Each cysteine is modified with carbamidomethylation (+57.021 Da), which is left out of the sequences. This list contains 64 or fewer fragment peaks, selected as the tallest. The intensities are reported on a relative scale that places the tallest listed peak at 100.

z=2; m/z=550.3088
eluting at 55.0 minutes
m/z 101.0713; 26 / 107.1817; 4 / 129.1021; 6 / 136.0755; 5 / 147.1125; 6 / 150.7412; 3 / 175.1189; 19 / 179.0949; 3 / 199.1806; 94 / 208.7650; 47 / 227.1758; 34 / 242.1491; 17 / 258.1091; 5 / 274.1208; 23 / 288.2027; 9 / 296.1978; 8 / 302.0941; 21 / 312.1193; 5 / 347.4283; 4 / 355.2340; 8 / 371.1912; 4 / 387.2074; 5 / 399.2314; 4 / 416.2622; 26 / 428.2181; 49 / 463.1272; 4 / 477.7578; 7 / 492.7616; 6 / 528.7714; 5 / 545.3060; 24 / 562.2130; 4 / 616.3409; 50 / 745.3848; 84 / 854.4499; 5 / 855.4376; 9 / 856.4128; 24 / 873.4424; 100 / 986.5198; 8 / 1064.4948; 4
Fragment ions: {"y1 +R": 175.1189, "y2 +L": 288.2027, "y3 +Q": 416.2622, "y4 +E": 545.3060, "y5 +A": 616.3409, "y6 +E": 745.3848, "y7 +Q": 873.4424, "y8 +L": 986.5198, "b2 +LL": 227.1758, "b3 +Q": 355.2340, "y3-NH3": 399.2314, "y7-H2O": 855.4376, "y7-NH3": 856.4128, "y7-H2O++": 428.2181, "a2": 199.1806, "int. LQ": 242.1491, "int. QE": 258.1091, "int. LQE": 371.1912, "immonium Q": 101.0713}
Ranking:
  LLQEAEQLR (confidence 99%)
PTMs: none; Chemical formula: C47H82N14O16; Theoretical neutral mass: 1098.6033 Da; Mass error: -0.3 ppm; Share of listed intensity explained: 77%; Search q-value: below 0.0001; Organism: Liquorilactobacillus hordei; Stretches of unproven order: none

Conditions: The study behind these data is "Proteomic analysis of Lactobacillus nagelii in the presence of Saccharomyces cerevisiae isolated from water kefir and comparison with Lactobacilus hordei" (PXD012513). Cultures TCA-precipitated, acetone washed, urea lysis with glass-bead disruption, DTT reduction, chloroacetamide alkylation, trypsin digestion, C18 desalting; nanoLC C18 120 min gradient on Q Exactive HF, data-dependent HCD, label-free. Experimental condition: organism: Liquorilactobacillus hordei; strain: TMW 1.1822; material: whole culture cells; treatment: none (single culture); time: 10 hour; medium: water kefir medium. For digestion, trypsin was used. Which instrument and fragmentation? Q Exactive HF and HCD.